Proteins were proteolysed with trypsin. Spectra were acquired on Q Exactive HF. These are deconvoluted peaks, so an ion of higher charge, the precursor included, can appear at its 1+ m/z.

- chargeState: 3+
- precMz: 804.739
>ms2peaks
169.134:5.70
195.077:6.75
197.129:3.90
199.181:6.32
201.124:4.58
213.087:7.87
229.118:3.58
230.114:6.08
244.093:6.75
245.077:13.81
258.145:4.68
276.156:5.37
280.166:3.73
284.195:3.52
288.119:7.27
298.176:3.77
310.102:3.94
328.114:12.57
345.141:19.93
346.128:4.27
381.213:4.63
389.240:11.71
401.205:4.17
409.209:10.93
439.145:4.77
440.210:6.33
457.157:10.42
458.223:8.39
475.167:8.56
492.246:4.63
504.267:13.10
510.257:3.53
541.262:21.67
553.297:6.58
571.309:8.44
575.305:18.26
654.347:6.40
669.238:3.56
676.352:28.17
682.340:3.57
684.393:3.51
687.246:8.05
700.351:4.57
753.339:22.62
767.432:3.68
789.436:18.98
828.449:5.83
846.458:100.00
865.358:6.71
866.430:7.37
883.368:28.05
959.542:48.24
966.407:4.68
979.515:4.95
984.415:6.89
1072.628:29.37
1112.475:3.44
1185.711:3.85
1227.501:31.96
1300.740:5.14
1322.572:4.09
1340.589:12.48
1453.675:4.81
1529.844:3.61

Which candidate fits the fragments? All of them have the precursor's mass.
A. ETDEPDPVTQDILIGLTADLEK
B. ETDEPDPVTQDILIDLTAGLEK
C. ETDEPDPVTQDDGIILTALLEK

Choose A, ETDEPDPVTQDILIGLTADLEK. Matching b and y ions: 21 for A, 17 for B and 12 for C.

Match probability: 99%
Fragment annotation: 169.134 -> internal PV-CO, 197.129 -> internal PV, 201.124 -> internal VT, 213.087 -> b2-H2O, 229.118 -> internal DI, 230.114 -> internal TQ, 244.093 -> internal QD, 245.077 -> internal DE, 258.145 -> y2-H2O, 276.156 -> y2, 280.166 -> internal PVT-H2O, 284.195 -> internal LIG, 288.119 -> internal TAD, 298.176 -> internal PVT, 328.114 -> b3-H2O, 345.141 -> internal TQD, 346.128 -> b3, 389.240 -> y3, 401.205 -> internal LTAD, 409.209 -> internal PDPV, 457.157 -> b4-H2O, 458.223 -> internal TQDI, 475.167 -> b4, 504.267 -> y4, 510.257 -> internal PDPVT, 541.262 -> internal PVTQD, 575.305 -> y5, 654.347 -> internal PVTQDI, 669.238 -> b6-H2O, 676.352 -> y6, 687.246 -> b6, 789.436 -> y7, 828.449 -> y8-H2O, 846.458 -> y8, 865.358 -> b8-H2O, 883.368 -> b8, 959.542 -> y9, 966.407 -> b9-H2O, 984.415 -> b9, 1072.628 -> y10, 1112.475 -> b10, 1185.711 -> y11, 1227.501 -> b11, 1300.740 -> y12, 1322.572 -> b12-H2O, 1340.589 -> b12, 1453.675 -> b13, 1529.844 -> y14